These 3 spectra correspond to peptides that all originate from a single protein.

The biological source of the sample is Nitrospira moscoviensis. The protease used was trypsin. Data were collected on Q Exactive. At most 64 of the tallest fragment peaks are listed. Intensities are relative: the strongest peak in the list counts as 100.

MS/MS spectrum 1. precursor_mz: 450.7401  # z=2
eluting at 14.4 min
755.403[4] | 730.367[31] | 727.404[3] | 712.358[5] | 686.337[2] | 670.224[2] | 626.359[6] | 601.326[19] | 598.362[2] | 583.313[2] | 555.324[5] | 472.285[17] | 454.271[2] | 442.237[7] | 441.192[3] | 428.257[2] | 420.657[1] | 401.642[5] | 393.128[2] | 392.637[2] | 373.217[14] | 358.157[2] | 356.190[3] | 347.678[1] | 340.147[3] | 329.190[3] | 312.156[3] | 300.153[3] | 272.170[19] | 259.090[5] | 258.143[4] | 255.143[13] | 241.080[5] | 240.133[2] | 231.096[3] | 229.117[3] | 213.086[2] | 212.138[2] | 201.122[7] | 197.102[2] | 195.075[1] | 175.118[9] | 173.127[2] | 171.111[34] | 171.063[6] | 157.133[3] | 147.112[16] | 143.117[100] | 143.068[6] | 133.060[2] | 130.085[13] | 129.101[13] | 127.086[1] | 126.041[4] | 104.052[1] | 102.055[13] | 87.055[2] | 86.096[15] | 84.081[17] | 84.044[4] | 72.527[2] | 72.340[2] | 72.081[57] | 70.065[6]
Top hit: AVEEVTPR, secure, 99%
Annotation: 143.117 a2+, 72.081 Imm-V, 171.111 b2+, 730.367 y6+, 272.170 y2+, 601.326 y5+, 472.285 y4+, 373.217 y3+, 102.055 Imm-E, 255.143 y2-NH3+, 175.118 y1+, 201.122 internal VT, 70.065 Imm-P, 259.090 internal EE, 712.358 y6-H2O+, 241.080 internal EE-H2O, 84.044 Imm-E-H2O, 300.153 b3+, 356.190 y3-NH3+, 229.117 internal VE, 231.096 internal EE-CO, 340.147 internal VEE-H2O, 454.271 y4-H2O+, 583.313 y5-H2O+, 173.127 internal VT-CO, 358.157 internal VEE

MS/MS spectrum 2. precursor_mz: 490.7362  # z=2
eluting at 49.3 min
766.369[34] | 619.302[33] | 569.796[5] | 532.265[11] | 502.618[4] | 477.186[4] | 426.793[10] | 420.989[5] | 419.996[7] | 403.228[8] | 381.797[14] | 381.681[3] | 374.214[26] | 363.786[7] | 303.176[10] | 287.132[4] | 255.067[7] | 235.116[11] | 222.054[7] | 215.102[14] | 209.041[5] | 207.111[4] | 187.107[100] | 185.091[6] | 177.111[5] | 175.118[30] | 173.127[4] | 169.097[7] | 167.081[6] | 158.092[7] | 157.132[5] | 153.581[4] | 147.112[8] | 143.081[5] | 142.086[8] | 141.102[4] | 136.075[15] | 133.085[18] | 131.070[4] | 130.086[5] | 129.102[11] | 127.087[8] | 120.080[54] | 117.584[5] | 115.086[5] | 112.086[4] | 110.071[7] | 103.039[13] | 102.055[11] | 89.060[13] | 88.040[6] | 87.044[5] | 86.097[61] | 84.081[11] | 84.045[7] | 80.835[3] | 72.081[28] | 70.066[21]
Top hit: DVFSEVER, secure, 99%
Annotation: 187.107 a2+, 120.080 Imm-F, 766.369 y6+, 619.302 y5+, 175.118 y1+, 72.081 Imm-V, 215.102 b2+, 102.055 Imm-E, 532.265 y4+, 403.228 y3+, 158.092 y1-NH3+, 84.045 Imm-E-H2O, 88.040 a1+, 112.086 Imm-R-NH3, 287.132 y2-NH3+

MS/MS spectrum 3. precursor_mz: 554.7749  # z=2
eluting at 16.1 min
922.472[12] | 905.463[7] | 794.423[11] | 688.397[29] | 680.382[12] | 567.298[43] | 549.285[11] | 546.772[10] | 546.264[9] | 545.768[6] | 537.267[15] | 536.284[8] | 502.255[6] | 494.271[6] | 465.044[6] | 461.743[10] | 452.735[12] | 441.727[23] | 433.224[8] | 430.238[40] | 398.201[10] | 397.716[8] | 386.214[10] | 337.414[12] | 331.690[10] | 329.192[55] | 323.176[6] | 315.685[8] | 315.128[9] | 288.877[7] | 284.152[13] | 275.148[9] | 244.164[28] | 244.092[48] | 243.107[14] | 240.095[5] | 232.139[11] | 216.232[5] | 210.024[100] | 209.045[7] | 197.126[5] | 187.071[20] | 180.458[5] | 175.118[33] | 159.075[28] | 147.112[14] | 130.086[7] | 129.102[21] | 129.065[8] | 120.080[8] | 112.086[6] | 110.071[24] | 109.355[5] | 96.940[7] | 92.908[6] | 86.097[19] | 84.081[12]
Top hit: DAGANLHTPGR, secure, 99%
Annotation: 329.192 y3+, 244.092 b3+, 567.298 y5+, 430.238 y4+, 175.118 y1+, 159.075 a2+, 110.071 Imm-H, 187.071 b2+, 86.097 Imm-L/I, 243.107 internal GAN, 284.152 y5++, 680.382 y6+, 922.472 y9+, 452.735 y9-H2O++, 232.139 y2+, 794.423 y7+, 549.285 y5-H2O+, 461.743 y9++, 331.690 y6-H2O++, 546.264 prec-NH3++, 275.148 y5-H2O++, 315.128 b4+, 129.065 internal AG, 397.716 y7++, 545.768 prec-H2O++, 112.086 Imm-R-NH3

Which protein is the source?
Bifunctional chorismate mutase/prephenate dehydratase (pheA, A0A0K2G777).

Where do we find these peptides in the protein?
DAGANLHTPGR (41-51), DVFSEVER (124-131), AVEEVTPR (337-344).

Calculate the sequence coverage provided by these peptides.
Sequence coverage is 8% (27 of 358 residues).